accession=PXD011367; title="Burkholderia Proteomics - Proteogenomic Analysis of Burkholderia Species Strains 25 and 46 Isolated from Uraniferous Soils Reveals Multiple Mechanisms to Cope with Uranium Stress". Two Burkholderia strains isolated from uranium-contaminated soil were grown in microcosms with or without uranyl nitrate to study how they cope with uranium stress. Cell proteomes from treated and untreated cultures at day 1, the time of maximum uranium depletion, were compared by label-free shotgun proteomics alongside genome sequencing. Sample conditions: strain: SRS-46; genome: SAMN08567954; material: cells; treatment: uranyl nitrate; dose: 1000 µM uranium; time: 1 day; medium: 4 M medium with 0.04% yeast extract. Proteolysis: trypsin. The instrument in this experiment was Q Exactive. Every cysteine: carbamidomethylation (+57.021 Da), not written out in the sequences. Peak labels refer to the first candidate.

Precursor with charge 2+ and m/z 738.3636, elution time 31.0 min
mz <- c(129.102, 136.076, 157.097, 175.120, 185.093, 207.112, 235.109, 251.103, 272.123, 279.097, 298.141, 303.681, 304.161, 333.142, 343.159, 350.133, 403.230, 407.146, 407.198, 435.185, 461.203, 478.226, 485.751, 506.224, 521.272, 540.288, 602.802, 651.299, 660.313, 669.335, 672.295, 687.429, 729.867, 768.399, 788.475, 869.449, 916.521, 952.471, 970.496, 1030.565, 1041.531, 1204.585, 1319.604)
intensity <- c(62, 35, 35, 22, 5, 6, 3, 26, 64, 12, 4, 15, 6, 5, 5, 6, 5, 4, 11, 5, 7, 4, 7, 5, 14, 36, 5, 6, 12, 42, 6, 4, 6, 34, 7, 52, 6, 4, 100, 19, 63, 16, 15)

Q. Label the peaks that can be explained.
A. [(129.102, "a2"), (136.076, "Y immonium"), (157.097, "b2"), (175.120, "y1"), (207.112, "int(YA-28)"), (235.109, "int(YA)"), (251.103, "int(DY-28)"), (272.123, "b3"), (279.097, "int(DY)"), (304.161, "y2"), (350.133, "int(DYA)"), (403.230, "y3"), (435.185, "b4"), (478.226, "a5"), (485.751, "y8^2"), (506.224, "b5"), (521.272, "y9^2"), (540.288, "y4"), (602.802, "y10^2"), (651.299, "b12^2"), (660.313, "y11^2"), (669.335, "y5"), (768.399, "y6"), (869.449, "y7"), (970.496, "y8"), (1041.531, "y9"), (1204.585, "y10")]

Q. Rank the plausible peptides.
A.
1) GVDYATTVEHVER, firm, 99%

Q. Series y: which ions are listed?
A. y1, y2, y3, y4, y5, y6, y7, y8, y9, y10 and y11.

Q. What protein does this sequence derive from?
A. Phenylalanine--tRNA ligase beta subunit (pheT, A0AAX2RVW6, Burkholderia cepacia), residues 369 to 381 (shared; other genes: 1).